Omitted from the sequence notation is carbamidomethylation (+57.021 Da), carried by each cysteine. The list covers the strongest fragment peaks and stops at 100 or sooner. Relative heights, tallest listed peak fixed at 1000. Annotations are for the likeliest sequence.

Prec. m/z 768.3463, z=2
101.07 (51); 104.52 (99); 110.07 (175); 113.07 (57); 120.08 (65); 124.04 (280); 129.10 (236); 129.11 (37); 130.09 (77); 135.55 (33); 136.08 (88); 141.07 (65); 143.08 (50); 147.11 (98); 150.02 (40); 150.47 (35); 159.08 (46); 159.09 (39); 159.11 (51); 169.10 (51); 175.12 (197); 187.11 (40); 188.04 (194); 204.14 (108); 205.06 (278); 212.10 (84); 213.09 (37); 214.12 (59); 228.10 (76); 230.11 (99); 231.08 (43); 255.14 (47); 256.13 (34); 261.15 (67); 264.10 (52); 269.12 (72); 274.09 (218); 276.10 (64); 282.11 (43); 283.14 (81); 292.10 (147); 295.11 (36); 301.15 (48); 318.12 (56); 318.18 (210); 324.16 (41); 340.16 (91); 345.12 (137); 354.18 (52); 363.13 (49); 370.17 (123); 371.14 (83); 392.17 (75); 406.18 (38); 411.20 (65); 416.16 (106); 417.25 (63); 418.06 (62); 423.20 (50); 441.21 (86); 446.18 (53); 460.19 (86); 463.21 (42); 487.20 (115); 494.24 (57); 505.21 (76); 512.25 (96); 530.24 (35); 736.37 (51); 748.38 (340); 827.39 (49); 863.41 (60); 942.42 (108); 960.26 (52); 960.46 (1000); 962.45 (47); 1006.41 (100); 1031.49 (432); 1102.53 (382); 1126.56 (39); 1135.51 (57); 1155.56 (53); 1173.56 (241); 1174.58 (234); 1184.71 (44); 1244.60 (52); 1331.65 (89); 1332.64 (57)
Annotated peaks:
175.12 y1
392.17 y3
463.21 y4
748.38 y7
960.46 y9
1031.49 y10
1102.53 y11
1173.56 y12
1244.60 y13
205.06 b2
292.10 b3
363.13 b4
505.21 b6
318.12 y2-NH3
446.18 y4-NH3
423.20 y8-H2O++
1155.56 y12-H2O
141.07 b2-CH4SO
228.10 b3-CH4SO
274.09 b3-H2O
345.12 b4-H2O
370.17 b5-CH4SO
416.16 b5-H2O
441.21 b6-CH4SO
487.20 b6-H2O
512.25 b7-CH4SO
264.10 a3
143.08 internal-AA
159.08 internal-SA
169.10 internal-AP
212.10 internal-SAA-H2O
213.09 internal-PD
214.12 internal-AAA
230.11 internal-SAA
301.15 internal-SAAA
Possible peptides:
* GM[Oxidation]SAAAAPDATLAGCR 0.90
PTMs: oxidation on M2 | Elemental formula: C60H102N20O23S2 | Mass error: -5.7 ppm | Matched intensity: 55% | Backbone bonds with an ion: 10 of 15 | Protein: Pyrroline-5-carboxylate reductase (proC_2, A0ABR4RKK5) | Position in protein: 50-65 | Precursor neutral mass: 1534.678 Da | Stretches of unproven order: G1-M2, P8-D9, A10-L12, G14-C15

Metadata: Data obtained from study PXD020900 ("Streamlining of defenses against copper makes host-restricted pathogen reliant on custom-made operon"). The sample was obtained from Bordetella bronchiseptica. The study examines how Bordetella species cope with copper excess. Bacteria grown in Stainer-Scholte medium with or without 2 mM CuSO4 were analysed by shotgun proteomics of soluble and insoluble fractions to find copper-induced proteins. The sample: material: cells; medium: Stainer-Scholte medium. The peptides come from proteins digested with trypsin. The instrument used was Q Exactive.